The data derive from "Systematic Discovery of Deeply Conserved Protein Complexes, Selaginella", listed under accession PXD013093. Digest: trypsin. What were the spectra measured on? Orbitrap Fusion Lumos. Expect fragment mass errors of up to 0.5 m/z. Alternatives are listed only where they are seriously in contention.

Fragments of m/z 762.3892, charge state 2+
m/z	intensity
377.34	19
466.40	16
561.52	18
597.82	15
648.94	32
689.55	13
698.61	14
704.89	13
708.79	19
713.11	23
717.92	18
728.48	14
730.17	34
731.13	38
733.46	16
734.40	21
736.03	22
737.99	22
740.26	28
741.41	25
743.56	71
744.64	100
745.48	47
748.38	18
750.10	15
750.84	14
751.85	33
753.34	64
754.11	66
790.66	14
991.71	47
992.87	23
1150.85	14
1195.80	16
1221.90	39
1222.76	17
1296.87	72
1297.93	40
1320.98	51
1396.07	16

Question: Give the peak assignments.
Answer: 1296.87 [y13], 753.34 [precursor-H2O^2], 1320.98 [b13], 991.71 [y10], 1297.93 [y13+i], 1221.90 [b12], 648.94 [y13^2], 992.87 [y10+i], 734.40 [b7], 1222.76 [b12+i], 1396.07 [y14], 1195.80 [y12], 1150.85 [b11], 698.61 [y14^2], 790.66 [y8], 689.55 [b14^2 or y14-H2O^2]

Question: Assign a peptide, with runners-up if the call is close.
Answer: KVTGFSNSEEAAVGK (0.99)